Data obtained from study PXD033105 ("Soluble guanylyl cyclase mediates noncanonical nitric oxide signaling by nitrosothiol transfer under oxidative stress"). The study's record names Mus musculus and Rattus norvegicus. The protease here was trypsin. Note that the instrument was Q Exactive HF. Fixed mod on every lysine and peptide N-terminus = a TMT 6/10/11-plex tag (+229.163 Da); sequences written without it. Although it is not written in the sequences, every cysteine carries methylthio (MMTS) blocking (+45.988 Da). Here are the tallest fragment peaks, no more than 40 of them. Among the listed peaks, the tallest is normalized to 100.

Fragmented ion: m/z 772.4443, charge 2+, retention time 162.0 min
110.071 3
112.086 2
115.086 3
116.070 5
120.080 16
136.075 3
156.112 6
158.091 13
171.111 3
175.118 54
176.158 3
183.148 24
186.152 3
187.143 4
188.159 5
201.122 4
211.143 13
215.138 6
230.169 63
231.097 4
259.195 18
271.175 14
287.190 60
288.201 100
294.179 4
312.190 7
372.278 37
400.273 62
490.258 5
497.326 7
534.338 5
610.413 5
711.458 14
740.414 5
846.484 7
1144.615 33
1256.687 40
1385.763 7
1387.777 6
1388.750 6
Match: GLPITITESDIR - high
Molecular formula: C65[13C]4H119N16[15N]O22; Calculated monoisotopic mass: 1542.8820 Da; Intensity explained: 87%; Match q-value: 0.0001; Residues whose order the peaks leave open: I6-E8, S9-D10
Annotated peaks: 288.201 y2, 230.169 cleaved tag, 400.273 b2, 287.190 b1, 175.118 y1, 1256.687 b10, 372.278 a2, 1144.615 y10, 183.148 int(LP-CO), 259.195 a1, 271.175 y2-NH3, 711.458 b5, 158.091 y1-NH3, 211.143 int(LP), 312.190 int(PIT), 497.326 b3, 215.138 int(IT), 490.258 y4, 610.413 b4, 231.097 int(TE), 294.179 int(PIT-H2O), 187.143 int(IT-CO), 112.086 immonium R-NH3